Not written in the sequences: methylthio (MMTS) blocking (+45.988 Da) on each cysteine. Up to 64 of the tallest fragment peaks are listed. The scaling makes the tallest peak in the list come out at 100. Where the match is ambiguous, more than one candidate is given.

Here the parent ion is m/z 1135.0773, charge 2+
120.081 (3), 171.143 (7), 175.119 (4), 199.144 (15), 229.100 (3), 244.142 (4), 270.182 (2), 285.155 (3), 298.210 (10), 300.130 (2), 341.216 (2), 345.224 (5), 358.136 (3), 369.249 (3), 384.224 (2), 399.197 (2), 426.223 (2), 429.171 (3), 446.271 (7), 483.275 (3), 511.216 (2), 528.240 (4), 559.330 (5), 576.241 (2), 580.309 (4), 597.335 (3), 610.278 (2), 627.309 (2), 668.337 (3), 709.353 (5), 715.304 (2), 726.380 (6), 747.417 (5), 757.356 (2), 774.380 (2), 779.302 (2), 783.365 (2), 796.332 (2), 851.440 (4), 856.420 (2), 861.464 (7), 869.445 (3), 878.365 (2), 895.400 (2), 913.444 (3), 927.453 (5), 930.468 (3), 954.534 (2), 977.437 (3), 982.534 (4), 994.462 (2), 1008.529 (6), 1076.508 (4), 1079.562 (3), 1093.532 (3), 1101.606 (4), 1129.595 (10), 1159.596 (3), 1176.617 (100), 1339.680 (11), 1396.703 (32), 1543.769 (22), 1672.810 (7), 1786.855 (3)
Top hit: not identified
Observed mass: 2268.140 Da

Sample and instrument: Sample organism: Paramecium triaurelia. The sample: strain: 51; material: whole cells; time: about 1.5 h before onset of autogamy; extract: anti-FLAG immunoprecipitation. Protease used: trypsin. MS used: LTQ Orbitrap Elite.